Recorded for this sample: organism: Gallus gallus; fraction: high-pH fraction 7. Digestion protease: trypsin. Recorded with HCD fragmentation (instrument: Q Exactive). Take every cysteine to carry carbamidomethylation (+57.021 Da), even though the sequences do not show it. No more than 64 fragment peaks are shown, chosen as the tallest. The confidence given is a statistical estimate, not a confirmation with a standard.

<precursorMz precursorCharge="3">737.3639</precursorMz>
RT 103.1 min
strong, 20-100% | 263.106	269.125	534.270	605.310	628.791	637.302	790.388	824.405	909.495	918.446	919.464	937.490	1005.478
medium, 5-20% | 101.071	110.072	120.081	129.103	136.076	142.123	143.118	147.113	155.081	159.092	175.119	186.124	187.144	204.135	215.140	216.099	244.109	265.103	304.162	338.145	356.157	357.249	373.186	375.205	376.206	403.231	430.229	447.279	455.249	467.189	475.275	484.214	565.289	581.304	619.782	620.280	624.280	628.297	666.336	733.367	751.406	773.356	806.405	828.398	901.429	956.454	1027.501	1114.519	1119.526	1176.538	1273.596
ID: WGIAHTTGIPGNSQGQAMVER, probability 99%
Modified residues: none
Chemical formula: C94H148N30O30S
Precursor error: +0.0 ppm
Bonds covered: 16 of 20
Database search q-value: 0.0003
Precursor neutral mass: 2209.070 Da
Order not fixed by the main ion series: W1-G2, I3-H5, T7-G8
Marked peaks: immonium Q at 101.071, immonium H at 110.072, internal PG at 155.081, immonium W at 159.092, y1 at 175.119, internal SQ at 216.099, b2 at 244.109, internal PGN at 269.125, y2 at 304.162, internal PGNS at 356.157, y3 at 403.231, internal PGNSQ at 484.214, y4 at 534.270, b5 at 565.289, y5 at 605.310, y12-H2O++ at 628.297, y12-NH3++ at 628.791, y12++ at 637.302, b6 at 666.336, y6 at 733.367, y7-NH3 at 773.356, y7 at 790.388, b8 at 824.405, a9 at 909.495, y8 at 918.446, b9 at 937.490, y9 at 1005.478, y10 at 1119.526, y11 at 1176.538, y12 at 1273.596